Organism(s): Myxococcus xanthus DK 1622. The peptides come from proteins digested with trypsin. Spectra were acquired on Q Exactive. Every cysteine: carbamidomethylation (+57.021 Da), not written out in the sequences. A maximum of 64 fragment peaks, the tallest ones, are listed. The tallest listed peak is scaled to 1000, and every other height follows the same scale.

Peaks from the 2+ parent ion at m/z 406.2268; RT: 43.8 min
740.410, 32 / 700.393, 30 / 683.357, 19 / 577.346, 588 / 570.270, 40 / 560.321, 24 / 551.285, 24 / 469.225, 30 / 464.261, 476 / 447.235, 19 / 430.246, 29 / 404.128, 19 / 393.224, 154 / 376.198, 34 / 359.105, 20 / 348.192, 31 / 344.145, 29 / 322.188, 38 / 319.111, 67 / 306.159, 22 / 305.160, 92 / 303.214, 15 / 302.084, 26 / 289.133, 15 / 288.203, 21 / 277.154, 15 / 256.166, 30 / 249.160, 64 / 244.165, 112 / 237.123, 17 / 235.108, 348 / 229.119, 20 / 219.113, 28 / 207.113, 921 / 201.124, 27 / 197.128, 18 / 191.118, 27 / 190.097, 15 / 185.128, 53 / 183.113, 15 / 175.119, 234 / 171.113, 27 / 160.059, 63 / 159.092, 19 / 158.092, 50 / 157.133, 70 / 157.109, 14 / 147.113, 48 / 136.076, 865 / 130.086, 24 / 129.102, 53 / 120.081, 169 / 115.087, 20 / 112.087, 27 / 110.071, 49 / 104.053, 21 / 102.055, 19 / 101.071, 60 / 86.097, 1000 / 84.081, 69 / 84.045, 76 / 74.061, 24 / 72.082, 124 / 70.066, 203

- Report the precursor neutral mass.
  Applying (m/z − 1.00728) × 2 yields 810.439 Da.

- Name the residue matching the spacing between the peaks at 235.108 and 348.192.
  The step is 113.084; leucine or isoleucine (L/I) has residue mass 113.084 and matches it.

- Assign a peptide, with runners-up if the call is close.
  - AYLAAFR (confidence 99%)

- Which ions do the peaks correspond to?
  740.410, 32 y6 / 700.393, 30 n/a / 683.357, 19 n/a / 577.346, 588 y5 / 570.270, 40 n/a / 560.321, 24 y5-NH3 / 551.285, 24 n/a / 469.225, 30 n/a / 464.261, 476 y4 / 447.235, 19 y4-NH3 / 430.246, 29 n/a / 404.128, 19 n/a / 393.224, 154 y3 / 376.198, 34 y3-NH3 / 359.105, 20 n/a / 348.192, 31 b3 / 344.145, 29 n/a / 322.188, 38 y2 / 319.111, 67 n/a / 306.159, 22 n/a / 305.160, 92 y2-NH3 / 303.214, 15 n/a / 302.084, 26 n/a / 289.133, 15 n/a / 288.203, 21 n/a / 277.154, 15 int(YL) / 256.166, 30 int(LAA) / 249.160, 64 int(YL-CO) / 244.165, 112 n/a / 237.123, 17 n/a / 235.108, 348 b2 / 229.119, 20 n/a / 219.113, 28 int(AF) / 207.113, 921 a2 / 201.124, 27 n/a / 197.128, 18 n/a / 191.118, 27 int(AF-CO) / 190.097, 15 n/a / 185.128, 53 int(LA) / 183.113, 15 n/a / 175.119, 234 y1 / 171.113, 27 n/a / 160.059, 63 n/a / 159.092, 19 n/a / 158.092, 50 y1-NH3 / 157.133, 70 int(LA-CO) / 157.109, 14 y1-H2O / 147.113, 48 n/a / 136.076, 865 Y immonium / 130.086, 24 n/a / 129.102, 53 n/a / 120.081, 169 F immonium / 115.087, 20 n/a / 112.087, 27 R-NH3 immonium / 110.071, 49 n/a / 104.053, 21 n/a / 102.055, 19 n/a / 101.071, 60 n/a / 86.097, 1000 L/I immonium / 84.081, 69 n/a / 84.045, 76 n/a / 74.061, 24 n/a / 72.082, 124 n/a / 70.066, 203 n/a